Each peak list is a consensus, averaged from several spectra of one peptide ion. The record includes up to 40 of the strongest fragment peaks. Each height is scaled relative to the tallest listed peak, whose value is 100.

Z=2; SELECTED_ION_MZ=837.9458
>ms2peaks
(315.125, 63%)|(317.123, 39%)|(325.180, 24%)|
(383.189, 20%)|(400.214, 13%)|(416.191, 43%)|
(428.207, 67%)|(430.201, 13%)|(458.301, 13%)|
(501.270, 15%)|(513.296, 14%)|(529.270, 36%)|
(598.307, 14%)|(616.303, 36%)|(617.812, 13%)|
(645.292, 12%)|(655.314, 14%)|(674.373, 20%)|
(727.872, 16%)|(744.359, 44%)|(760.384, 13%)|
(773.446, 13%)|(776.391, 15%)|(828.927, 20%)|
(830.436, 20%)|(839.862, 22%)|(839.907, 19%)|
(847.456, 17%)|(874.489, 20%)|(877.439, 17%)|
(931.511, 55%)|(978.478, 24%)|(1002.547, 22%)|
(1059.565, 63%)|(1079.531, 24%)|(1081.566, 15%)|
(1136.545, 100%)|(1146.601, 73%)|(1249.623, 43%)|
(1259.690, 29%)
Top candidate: GVC[Carbamidomethyl]VLSGAGTVTDVALR [very high]
Calculated monoisotopic mass: 1673.8771 Da
Backbone bonds with an ion: 10 of 16
Assigned peaks: 317.123 -> b3, 416.191 -> b4, 458.301 -> y4, 529.270 -> b5, 616.303 -> b6, 655.314 -> b7-H2O, 674.373 -> y6, 744.359 -> b8, 773.446 -> y7, 828.927 -> p-H2O++, 874.489 -> y8, 931.511 -> y9, 1002.547 -> y10, 1059.565 -> y11, 1146.601 -> y12, 1259.690 -> y13

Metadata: Sampled organism(s): Zea mays. Spectra were acquired by CID fragmentation.